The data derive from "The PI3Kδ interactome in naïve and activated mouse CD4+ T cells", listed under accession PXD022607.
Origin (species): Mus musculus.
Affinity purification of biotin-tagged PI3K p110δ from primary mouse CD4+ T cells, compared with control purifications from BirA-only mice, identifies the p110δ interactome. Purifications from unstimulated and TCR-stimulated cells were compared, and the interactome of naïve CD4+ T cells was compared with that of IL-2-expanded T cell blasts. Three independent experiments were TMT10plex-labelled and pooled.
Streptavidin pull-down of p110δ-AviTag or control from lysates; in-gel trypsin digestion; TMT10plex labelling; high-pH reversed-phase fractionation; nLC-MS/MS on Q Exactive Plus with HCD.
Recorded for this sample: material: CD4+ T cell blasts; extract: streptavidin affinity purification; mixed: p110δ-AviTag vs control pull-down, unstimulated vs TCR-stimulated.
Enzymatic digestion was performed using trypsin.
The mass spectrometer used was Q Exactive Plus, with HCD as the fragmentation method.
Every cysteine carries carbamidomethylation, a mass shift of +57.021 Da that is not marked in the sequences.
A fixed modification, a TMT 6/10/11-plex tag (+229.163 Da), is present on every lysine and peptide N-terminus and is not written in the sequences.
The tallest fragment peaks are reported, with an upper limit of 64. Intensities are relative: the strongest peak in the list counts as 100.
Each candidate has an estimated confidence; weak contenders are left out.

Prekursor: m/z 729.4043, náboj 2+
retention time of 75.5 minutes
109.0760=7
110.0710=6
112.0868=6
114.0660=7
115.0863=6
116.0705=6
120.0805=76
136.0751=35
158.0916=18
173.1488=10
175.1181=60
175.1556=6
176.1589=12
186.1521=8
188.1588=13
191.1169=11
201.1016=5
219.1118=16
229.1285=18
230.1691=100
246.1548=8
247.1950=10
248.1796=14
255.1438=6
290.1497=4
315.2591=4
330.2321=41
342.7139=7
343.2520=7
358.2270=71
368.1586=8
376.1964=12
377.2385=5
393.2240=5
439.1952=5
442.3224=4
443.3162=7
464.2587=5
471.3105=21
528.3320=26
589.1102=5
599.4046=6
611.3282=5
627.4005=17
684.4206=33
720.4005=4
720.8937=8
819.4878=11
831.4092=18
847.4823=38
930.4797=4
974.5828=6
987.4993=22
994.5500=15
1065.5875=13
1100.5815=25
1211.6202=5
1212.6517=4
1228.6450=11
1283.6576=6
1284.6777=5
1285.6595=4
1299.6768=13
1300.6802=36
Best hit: QLGVGYFAFAR (0.99)
Modifications: only the fixed ones; Chemical formula: C67[13C]4H105N16[15N]O16; Theoretical neutral mass: 1456.8030 Da; Cleavages seen: 10 of 10; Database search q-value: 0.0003; Taxon: Mus musculus; Measured neutral mass: 1456.794 Da
Labelled peaks:
109.0760=7 n/a
110.0710=6 n/a
112.0868=6 immonium R-NH3
114.0660=7 n/a
115.0863=6 n/a
116.0705=6 n/a
120.0805=76 immonium F
136.0751=35 immonium Y
158.0916=18 y1-NH3
173.1488=10 n/a
175.1181=60 y1
175.1556=6 n/a
176.1589=12 n/a
186.1521=8 n/a
188.1588=13 n/a
191.1169=11 int FA-CO
201.1016=5 n/a
219.1118=16 int FA
229.1285=18 y2-NH3
230.1691=100 cleaved tag
246.1548=8 y2
247.1950=10 n/a
248.1796=14 n/a
255.1438=6 n/a
290.1497=4 int AFA
315.2591=4 n/a
330.2321=41 a1
342.7139=7 n/a
343.2520=7 n/a
358.2270=71 b1
368.1586=8 int GYF
376.1964=12 y3-NH3
377.2385=5 n/a
393.2240=5 y3
439.1952=5 int GYFA
442.3224=4 n/a
443.3162=7 a2
464.2587=5 y4
471.3105=21 b2
528.3320=26 b3
589.1102=5 n/a
599.4046=6 a4
611.3282=5 y5
627.4005=17 b4
684.4206=33 b5
720.4005=4 precursor-H2O++
720.8937=8 precursor-NH3++
819.4878=11 a6
831.4092=18 y7
847.4823=38 b6
930.4797=4 y8
974.5828=6 n/a
987.4993=22 y9
994.5500=15 b7
1065.5875=13 b8
1100.5815=25 y10
1211.6202=5 n/a
1212.6517=4 b9
1228.6450=11 n/a
1283.6576=6 n/a
1284.6777=5 n/a
1285.6595=4 n/a
1299.6768=13 n/a
1300.6802=36 n/a